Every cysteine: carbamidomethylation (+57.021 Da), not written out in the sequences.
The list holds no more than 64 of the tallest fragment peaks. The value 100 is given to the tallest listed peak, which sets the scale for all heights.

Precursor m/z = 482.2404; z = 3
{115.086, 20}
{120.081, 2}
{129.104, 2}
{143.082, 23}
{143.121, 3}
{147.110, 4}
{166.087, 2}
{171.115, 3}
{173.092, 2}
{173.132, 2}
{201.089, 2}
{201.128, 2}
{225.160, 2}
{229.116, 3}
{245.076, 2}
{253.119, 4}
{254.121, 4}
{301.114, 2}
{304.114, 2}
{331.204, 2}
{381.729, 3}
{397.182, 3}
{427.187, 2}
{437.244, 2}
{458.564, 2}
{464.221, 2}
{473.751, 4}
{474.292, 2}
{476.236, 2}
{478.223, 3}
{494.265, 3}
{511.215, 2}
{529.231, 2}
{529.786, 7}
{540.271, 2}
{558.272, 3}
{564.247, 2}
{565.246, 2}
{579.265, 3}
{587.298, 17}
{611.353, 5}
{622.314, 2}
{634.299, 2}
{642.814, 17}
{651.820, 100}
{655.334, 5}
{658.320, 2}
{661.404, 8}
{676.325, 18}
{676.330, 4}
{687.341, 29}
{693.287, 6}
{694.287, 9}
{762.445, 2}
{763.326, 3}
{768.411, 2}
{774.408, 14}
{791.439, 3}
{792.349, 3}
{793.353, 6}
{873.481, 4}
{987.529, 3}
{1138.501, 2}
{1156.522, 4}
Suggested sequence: AAEDANVYHDLVK (99%)
Mods: none | Theoretical neutral mass: 1443.6994 Da | Explained intensity: 64% | Protein's organism: Actinidia chinensis | Stretches of unproven order: D10-V12
Peak labels: 651.820 y_11²⁺ | 687.341 y_12²⁺ | 143.082 b_2 | 115.086 a_2 | 587.298 y_10²⁺ | 642.814 y_11-H2O²⁺ | 774.408 y_6 | 529.786 y_9²⁺ | 611.353 y_5 | 873.481 y_7 | 147.110 y_1 | 987.529 y_8 | 494.265 y_8²⁺ | 201.089 internal AE | 474.292 y_4 | 476.236 parent-H2O³⁺ | 173.092 internal AE-CO | 245.076 internal ED | 301.114 internal DAN | 437.244 y_7²⁺ | 458.564 y_12³⁺

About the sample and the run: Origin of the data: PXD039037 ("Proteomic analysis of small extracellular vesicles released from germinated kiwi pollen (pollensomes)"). In terms of species, the sample is from Actinidia chinensis. Experimental condition: material: extracellular vesicles from pollen; treatment: germinated pollen; medium: germination medium (10% sucrose, boric acid, calcium nitrate). Protease: trypsin. Data acquired on TripleTOF 6600.